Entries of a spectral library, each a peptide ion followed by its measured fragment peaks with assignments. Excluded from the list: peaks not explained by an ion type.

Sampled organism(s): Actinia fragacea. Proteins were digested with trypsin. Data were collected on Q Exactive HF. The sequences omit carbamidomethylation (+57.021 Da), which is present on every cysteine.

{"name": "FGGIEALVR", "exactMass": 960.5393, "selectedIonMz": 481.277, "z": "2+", "peakList": [[120.081, 999, "immonium F"], [143.118, 194, "int GI-CO"], [171.112, 72, "int GI"], [175.119, 167, "y1"], [177.102, 127, "a2"], [205.097, 209, "b2"], [228.134, 64, "int GGI"], [262.118, 236, "b3"], [387.270, 53, "y3"], [458.307, 206, "y4"], [587.349, 488, "y5"], [700.430, 74, "y6"], [757.454, 303, "y7"], [814.475, 606, "y8"]]}
Probability correct: 99%